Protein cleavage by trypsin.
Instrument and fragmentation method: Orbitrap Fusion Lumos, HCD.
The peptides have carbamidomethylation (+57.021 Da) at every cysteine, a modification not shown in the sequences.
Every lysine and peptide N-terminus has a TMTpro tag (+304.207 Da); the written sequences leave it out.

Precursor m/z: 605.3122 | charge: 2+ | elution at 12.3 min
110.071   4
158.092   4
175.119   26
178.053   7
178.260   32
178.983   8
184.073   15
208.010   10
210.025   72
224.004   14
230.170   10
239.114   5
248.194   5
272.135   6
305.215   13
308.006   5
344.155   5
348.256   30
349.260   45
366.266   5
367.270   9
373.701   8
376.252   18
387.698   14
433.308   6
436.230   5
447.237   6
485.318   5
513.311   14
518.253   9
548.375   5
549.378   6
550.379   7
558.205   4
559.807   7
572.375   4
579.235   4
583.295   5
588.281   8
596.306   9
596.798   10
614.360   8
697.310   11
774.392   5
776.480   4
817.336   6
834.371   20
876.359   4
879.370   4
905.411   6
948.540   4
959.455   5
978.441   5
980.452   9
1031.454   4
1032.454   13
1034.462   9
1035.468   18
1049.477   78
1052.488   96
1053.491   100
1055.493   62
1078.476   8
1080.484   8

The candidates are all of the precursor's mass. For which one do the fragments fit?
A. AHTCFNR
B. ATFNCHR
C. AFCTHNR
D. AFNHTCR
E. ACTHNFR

Choice A (AHTCFNR).

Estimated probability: 98%
Fragment matches: 348.256 a1, 175.119 y1, 834.371 y6, 376.252 b1, 513.311 b2, 387.698 b4²⁺, 305.215 whole tag, 697.310 y5, 596.798 prec-NH3²⁺, 518.253 b6²⁺, 596.306 prec-H2O²⁺, 614.360 b3, 817.336 y6-NH3, 272.135 y2-NH3, 774.392 b4, 485.318 a2, 436.230 y3, 579.235 y4-NH3, 158.092 y1-NH3, 110.071 imm H